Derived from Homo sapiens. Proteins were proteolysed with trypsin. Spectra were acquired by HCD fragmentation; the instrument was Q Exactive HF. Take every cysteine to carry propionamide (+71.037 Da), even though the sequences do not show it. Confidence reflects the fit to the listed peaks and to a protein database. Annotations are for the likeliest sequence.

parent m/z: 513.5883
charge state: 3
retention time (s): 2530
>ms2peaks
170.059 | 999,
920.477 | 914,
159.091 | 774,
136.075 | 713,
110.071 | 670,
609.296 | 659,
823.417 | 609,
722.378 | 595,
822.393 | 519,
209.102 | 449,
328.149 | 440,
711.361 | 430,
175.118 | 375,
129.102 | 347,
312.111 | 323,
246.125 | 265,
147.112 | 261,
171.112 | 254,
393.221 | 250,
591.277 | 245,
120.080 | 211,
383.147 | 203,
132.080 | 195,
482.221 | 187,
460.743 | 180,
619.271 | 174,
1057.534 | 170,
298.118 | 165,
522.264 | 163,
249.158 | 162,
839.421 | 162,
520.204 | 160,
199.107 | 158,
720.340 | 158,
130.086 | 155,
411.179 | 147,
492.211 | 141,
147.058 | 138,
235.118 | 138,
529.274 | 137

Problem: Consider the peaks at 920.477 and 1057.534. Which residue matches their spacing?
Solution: Gap: 137.057 | Match: histidine (H) | Residue mass: 137.059

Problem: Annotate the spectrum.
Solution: 175.118 [y1 +R], 393.221 [y3 +AF], 522.264 [y4 +E], 609.296 [y5 +S], 722.378 [y6 +L], 920.477 [y8 +PT], 460.743 [y8^2], 1057.534 [y9 +H], 529.274 [y9^2], 720.340 [y12^2 +CHA], 411.179 [b3 +VCH], 619.271 [b5 +AH], 246.125 [a2], 591.277 [a5], 171.112 [internal PT-CO], 199.107 [internal PT], 209.102 [internal HA], 235.118 [internal HP], 312.111 [internal CH], 383.147 [internal CHA], 520.204 [internal CHAH], 110.071 [immonium H], 120.080 [immonium F]

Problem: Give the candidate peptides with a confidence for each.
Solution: VCHAHPTLSEAFR, probability 0.99